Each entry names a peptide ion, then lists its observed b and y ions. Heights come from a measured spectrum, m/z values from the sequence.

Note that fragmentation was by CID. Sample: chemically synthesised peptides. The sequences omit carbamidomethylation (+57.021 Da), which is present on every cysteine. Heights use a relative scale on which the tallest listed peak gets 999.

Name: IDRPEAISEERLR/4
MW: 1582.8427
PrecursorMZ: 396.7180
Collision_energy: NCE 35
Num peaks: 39
144.605 1 y2++
175.119 3 y1
193.113 1 b3++
222.656 12 y3++
229.118 9 b2
241.640 1 b4++
263.812 1 y6+++
287.177 119 y4++
301.507 10 y7+++
306.161 10 b5++
325.186 2 y8+++
341.680 16 b6++
351.698 4 y5++
368.200 2 y9+++
385.219 6 b3
395.214 1 y6++
398.222 1 b7++
400.551 1 y10+++
432.890 4 b11+++
441.738 3 b8++
444.304 1 y3
451.756 32 y7++
452.585 214 y11+++
470.584 2 b12+++
482.272 1 b4
490.927 999 y12+++
506.259 8 b9++
551.796 4 y9++
573.347 1 y4
600.323 6 y10++
611.315 4 b5
648.831 4 b11++
678.373 1 y11++
682.352 16 b6
702.389 1 y5
789.421 1 y6
795.436 4 b7
882.468 1 b8
1011.511 1 b9

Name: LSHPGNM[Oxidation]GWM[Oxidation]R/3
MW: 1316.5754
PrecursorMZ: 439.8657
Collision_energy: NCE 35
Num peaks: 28
169.595 3 b3++
175.119 60 y1
201.123 74 b2
254.620 47 y3++
283.131 76 y4++
303.653 16 b6++
322.154 406 y2
338.182 272 b3
356.649 348 y5++
377.171 777 b7++
405.682 235 b8++
435.235 15 b4
490.707 999 y8++
492.257 79 b5
498.721 161 b9++
508.234 395 y3
559.237 135 y9++
565.255 938 y4
572.239 65 b10++
602.753 847 y10++
606.299 185 b6
712.291 30 y5
753.335 52 b7
810.356 28 b8
826.333 3 y6
883.355 5 y7
980.408 21 y8
996.436 2 b9

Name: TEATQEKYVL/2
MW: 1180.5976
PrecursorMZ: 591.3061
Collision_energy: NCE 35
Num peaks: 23
231.098 224 b2
231.170 224 y2
302.135 39 b3
326.189 2 y5++
390.219 9 y6++
394.234 27 y3
403.182 37 b4
440.742 14 y7++
476.225 171 b8++
476.261 171 y8++
522.329 68 y4
525.759 999 b9++
531.241 55 b5
540.782 26 y9++
651.371 85 y5
660.284 62 b6
779.430 67 y6
788.378 55 b7
880.477 96 y7
951.442 646 b8
951.515 646 y8
1050.510 226 b9
1080.557 1 y9

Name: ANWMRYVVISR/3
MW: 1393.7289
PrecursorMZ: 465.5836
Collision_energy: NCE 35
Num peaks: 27
175.119 49 y1
186.087 97 b2
188.121 16 y3++
237.655 95 y4++
262.151 114 y2
287.190 26 y5++
330.158 34 b5++
372.167 74 b3
375.235 519 y3
411.689 119 b6++
461.224 13 b7++
474.303 999 y4
503.207 130 b4
510.758 366 b8++
512.292 282 y8++
567.300 107 b9++
573.372 61 y5
605.332 996 y9++
610.816 19 b10++
659.308 148 b5
662.353 78 y10++
736.435 34 y6
822.372 61 b6
892.536 1 y7
921.440 85 b7
1020.508 16 b8
1023.577 2 y8

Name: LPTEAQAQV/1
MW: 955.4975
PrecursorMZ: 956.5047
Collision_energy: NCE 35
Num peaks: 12
312.192 25 b3
317.182 9 y3
441.234 72 b4
445.241 42 y4
512.271 182 b5
516.278 55 y5
640.330 546 b6
645.320 32 y6
711.367 667 b7
746.368 37 y7
839.426 999 b8
843.421 103 y8

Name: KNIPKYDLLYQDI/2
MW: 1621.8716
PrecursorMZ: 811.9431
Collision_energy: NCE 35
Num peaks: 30
243.145 19 b2
247.129 10 y2
356.229 273 b3
375.187 106 y3
430.237 4 b7++
453.282 71 b4
538.251 155 y4
543.321 25 b9++
581.377 185 b5
585.806 51 y9++
624.853 83 b10++
634.332 87 y10++
651.335 53 y5
688.882 413 b11++
690.874 27 y11++
744.440 125 b6
746.396 999 b12++
764.419 169 y6
859.467 245 b7
879.446 37 y7
972.551 261 b8
1042.509 335 y8
1085.635 778 b9
1170.604 224 y9
1248.699 540 b10
1267.657 757 y10
1376.757 37 b11
1380.741 88 y11
1491.784 5 b12
1494.784 161 y12

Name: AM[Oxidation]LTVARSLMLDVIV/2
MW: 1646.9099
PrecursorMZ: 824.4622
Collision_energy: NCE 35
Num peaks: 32
231.170 3 y2
330.239 5 y3
332.164 8 b3
380.213 5 b7++
445.266 24 y4
480.271 13 b9++
523.307 18 y9++
532.280 13 b5
545.791 32 b10++
558.350 23 y5
602.333 17 b11++
603.317 24 b6
608.360 27 y11++
658.884 66 y12++
659.846 338 b12++
689.390 176 y6
709.381 972 b13++
715.426 32 y13++
759.418 94 b7
765.923 999 b14++
802.474 144 y7
846.450 18 b8
889.506 9 y8
959.534 89 b9
1045.607 17 y9
1090.575 84 b10
1116.645 23 y10
1203.659 193 b11
1215.713 9 y11
1316.761 5 y12
1318.686 56 b12
1417.754 88 b13

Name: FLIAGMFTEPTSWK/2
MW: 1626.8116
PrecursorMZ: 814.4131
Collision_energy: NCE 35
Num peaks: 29
261.160 171 b2
333.192 49 y2
374.244 144 b3
420.224 50 y3
445.281 154 b4
502.302 98 b5
521.272 80 y4
563.766 5 y9++
592.276 13 y10++
618.325 815 y5
627.795 35 y11++
633.343 319 b6
684.337 651 y12++
740.879 14 y13++
747.367 477 y6
780.411 331 b7
848.415 708 y7
881.459 231 b8
995.483 959 y8
1010.502 396 b9
1107.554 13 b10
1126.524 357 y9
1183.545 999 y10
1208.602 51 b11
1254.582 751 y11
1295.634 81 b12
1367.666 191 y12
1480.750 4 y13
1481.713 87 b13

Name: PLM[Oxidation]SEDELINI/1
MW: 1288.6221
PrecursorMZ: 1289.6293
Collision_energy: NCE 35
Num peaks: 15
358.180 5 b3
445.212 24 b4
472.313 3 y4
574.254 149 b5
601.356 1 y5
689.281 271 b6
716.383 3 y6
818.324 186 b7
845.425 1 y7
931.408 746 b8
932.457 18 y8
1044.492 999 b9
1079.493 12 y9
1158.535 416 b10
1192.577 3 y10

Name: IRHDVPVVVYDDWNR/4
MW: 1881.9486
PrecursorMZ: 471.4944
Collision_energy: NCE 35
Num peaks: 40
136.422 31 b3+++
145.085 1 y2++
175.119 17 y1
204.129 1 b3++
238.124 31 y3++
240.138 1 b6+++
261.643 16 b4++
270.192 3 b2
273.161 2 b7+++
289.162 93 y2
295.638 59 y4++
306.184 4 b8+++
311.177 51 b5++
339.206 58 b9+++
353.151 122 y5++
359.703 16 b6++
407.251 142 b3
409.238 98 b7++
431.903 20 b11+++
434.683 312 y6++
475.241 55 y3
484.217 22 y7++
508.306 999 b9++
522.278 35 b4
532.272 87 b13+++
533.751 8 y8++
570.286 13 b14+++
583.285 6 y9++
590.268 409 y4
621.347 89 b5
647.351 139 b11++
681.346 3 y11++
705.295 372 y5
718.399 2 b6
797.904 6 b13++
817.468 9 b7
868.358 86 y6
916.536 15 b8
967.427 2 y7
1015.605 3 b9

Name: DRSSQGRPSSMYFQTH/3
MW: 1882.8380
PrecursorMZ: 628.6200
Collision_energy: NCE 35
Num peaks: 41
180.087 1 b3++
193.095 3 y3++
257.124 69 y2
272.135 18 b2
316.143 19 b6++
348.161 6 y5++
359.167 12 b3
385.183 19 y3
394.194 89 b7++
413.681 12 y6++
446.199 13 b4
457.197 11 y7++
486.236 25 b9++
529.752 45 b10++
532.251 42 y4
549.240 56 y9++
574.258 63 b5
595.273 128 b11++
631.279 7 b6
655.801 22 y11++
676.804 290 b12++
695.315 29 y5
719.830 22 y12++
750.338 292 b13++
763.346 28 y13++
787.381 43 b7
806.862 69 y14++
814.368 812 b14++
826.355 23 y6
864.892 999 b15++
884.433 14 b8
913.387 15 y7
971.465 5 b9
1000.419 5 y8
1058.497 3 b10
1097.472 37 y9
1189.538 1 b11
1253.573 1 y10
1310.595 1 y11
1352.601 2 b12
1499.670 1 b13